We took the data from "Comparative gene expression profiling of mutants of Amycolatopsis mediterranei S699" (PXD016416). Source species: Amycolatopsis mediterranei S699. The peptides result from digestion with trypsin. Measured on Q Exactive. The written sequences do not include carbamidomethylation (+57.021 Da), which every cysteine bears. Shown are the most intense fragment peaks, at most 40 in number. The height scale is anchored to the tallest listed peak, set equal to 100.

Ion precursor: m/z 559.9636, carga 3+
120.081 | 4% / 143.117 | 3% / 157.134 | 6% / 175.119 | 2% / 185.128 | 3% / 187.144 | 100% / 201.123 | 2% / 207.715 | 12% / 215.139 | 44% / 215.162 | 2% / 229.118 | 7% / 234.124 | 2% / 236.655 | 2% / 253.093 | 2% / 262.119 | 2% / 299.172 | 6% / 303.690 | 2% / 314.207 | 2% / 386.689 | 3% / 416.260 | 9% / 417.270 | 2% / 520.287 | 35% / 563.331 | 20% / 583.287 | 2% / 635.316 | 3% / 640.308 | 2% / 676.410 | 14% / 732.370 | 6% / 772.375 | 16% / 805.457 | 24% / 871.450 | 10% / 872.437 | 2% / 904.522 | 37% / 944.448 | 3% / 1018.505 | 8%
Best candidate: TLALNFFVHDPFTR
ID confidence: 99%
Molecular formula: C80H116N20O20 | Theoretical neutral mass: 1676.8675 Da | Precursor error: +0.9 ppm | Cleavages seen: 9 of 13 | Taxon: Amycolatopsis mediterranei
Fragment annotation: 120.081 = imm F, 157.134 = internal LA-CO, 175.119 = y(1), 185.128 = internal LA, 187.144 = a(2), 215.139 = b(2), 234.124 = internal NF-CO, 253.093 = internal HD, 262.119 = internal NF, 299.172 = internal ALN, 386.689 = y(6)^2, 520.287 = y(4), 583.287 = y(9)^2, 635.316 = y(5), 640.308 = y(10)^2, 732.370 = y(12)^2, 772.375 = y(6), 871.450 = y(7), 1018.505 = y(8)
Looks chimeric with: TLVELFGLAR, charge 2, m/z 559.83; its peaks: 314.207 = b(3), 416.260 = y(4), 563.331 = y(5), 676.410 = y(6), 805.457 = y(7), 904.522 = y(8)